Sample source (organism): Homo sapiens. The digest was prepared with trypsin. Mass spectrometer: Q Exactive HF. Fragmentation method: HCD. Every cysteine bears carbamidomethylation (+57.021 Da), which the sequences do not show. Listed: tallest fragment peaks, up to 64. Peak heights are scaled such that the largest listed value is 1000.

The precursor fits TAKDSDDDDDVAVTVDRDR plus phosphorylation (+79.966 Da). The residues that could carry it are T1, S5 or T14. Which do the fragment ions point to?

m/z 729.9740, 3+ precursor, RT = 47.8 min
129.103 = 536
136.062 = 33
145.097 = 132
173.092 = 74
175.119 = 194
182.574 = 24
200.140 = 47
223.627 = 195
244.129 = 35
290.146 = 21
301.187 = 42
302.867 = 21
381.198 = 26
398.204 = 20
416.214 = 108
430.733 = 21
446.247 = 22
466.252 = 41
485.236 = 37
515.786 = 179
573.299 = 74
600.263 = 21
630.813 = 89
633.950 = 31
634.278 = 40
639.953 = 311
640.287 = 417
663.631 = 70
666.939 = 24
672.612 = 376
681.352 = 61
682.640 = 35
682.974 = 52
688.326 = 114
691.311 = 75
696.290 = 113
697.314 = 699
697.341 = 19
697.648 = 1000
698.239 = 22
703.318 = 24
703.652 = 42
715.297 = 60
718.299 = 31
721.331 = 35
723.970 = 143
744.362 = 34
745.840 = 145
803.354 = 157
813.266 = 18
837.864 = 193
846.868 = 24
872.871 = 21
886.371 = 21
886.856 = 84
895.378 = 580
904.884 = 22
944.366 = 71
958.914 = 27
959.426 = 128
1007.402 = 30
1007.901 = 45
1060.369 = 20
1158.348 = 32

Evidence: b2 at 173.092, b4 at 416.214 and y15^2+ at 886.856. Fits S5. Does not fit T1. On the basis of y9^2+ at 515.786, y13^2+ at 745.840 and y14^2+ at 803.354, the site that fits is S5, not T14. Modified at S5: TAKDS[Phospho]DDDDDVAVTVDRDR.

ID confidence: near certain, 99%
Fragment assignments: 145.097: a2 | 173.092: b2 | 175.119: y1 | 200.140: internal AK | 223.627: y3^2+ | 244.129: internal KD | 290.146: y2 | 301.187: b3 | 381.198: y6^2+ | 398.204: b4-18 | 416.214: b4 | 430.733: y7^2+ | 446.247: y3 | 466.252: y8^2+ | 485.236: b5-98 | 515.786: y9^2+ | 573.299: y10^2+ | 600.263: b6-98 | 630.813: y11^2+ | 672.612: y17^3+ | 688.326: y12^2+ | 696.290: y18^3+ | 697.314: parent-98^3+ | 697.648: parent-98^3+ isotope | 698.239: b6 | 715.297: b7-98 | 723.970: parent-18^3+ | 744.362: y6-17 | 745.840: y13^2+ | 803.354: y14^2+ | 813.266: b7 | 837.864: y15-98^2+ | 886.856: y15^2+ | 895.378: y16-98^2+ | 944.366: y16^2+ | 959.426: y17-98^2+ | 1007.402: b18^2+ | 1007.901: b18^2+ isotope | 1060.369: b10-98 | 1158.348: b10